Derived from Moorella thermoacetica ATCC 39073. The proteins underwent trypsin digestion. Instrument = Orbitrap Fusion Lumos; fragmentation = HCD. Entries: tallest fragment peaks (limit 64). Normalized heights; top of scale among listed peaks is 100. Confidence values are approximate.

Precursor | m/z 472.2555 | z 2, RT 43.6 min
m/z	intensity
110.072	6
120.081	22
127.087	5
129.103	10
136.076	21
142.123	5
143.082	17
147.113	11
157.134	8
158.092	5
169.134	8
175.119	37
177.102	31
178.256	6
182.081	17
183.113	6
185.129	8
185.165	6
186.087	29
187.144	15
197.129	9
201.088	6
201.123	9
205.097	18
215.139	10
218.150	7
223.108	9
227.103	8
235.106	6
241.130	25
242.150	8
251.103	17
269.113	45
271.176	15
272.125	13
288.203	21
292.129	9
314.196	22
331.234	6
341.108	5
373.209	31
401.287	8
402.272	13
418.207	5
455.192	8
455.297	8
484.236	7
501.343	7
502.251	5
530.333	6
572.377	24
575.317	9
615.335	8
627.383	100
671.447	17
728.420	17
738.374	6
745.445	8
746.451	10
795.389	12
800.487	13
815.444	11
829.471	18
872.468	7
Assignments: 175.119 -> y1; 288.203 -> y2; 401.287 -> y3; 530.333 -> y4; 627.383 -> y5; 314.196 -> y5(2+); 815.444 -> y7; 872.468 -> y8; 186.087 -> b3; 271.176 -> y2-17; 158.092 -> a3
Possible peptides:
1) AGGMPEIIR - 99%
Modifications: none
Chemical formula: C40H70N12O12S
Theoretical neutral mass: 942.4957 Da
Mass error: +0.8 ppm
Matched intensity: 29%
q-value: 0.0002
Measured neutral mass: 942.496 Da